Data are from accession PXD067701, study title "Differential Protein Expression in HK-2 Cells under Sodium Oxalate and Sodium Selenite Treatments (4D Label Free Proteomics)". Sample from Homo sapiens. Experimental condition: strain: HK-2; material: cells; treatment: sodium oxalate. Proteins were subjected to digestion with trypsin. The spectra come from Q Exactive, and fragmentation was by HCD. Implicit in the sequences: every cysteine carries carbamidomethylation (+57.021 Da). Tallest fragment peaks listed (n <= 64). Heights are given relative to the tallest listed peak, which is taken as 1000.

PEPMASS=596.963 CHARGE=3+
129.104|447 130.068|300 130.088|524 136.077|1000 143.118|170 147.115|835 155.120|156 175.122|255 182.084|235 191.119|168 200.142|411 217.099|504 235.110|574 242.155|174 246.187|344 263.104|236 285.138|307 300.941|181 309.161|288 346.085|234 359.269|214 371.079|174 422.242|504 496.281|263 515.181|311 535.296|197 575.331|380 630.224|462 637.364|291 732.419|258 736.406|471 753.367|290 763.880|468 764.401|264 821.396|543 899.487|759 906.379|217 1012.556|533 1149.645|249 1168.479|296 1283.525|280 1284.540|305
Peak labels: y1 +K at 147.115; y2 +V at 246.187; y3 +L at 359.269; y5 +YD at 637.364; y7 +YV at 899.487; y8 +I at 1012.556; y9 +H at 1149.645; y9++ at 575.331; y12++ +DDF at 763.880; y13++ +D at 821.396; b2 +FD at 263.104; y1-H2O at 129.104; y1-NH3 at 130.088; a2 at 235.110; int. FH at 285.138; imm. Y at 136.077
Ranked matches:
1) FDDDFHIYVYDLVK | near certain
PTMs: none; Monoisotopic mass: 1787.8407 Da; Intensity explained: 51%; Backbone bonds with an ion: 9 of 13; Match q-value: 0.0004; Observed mass: 1787.867 Da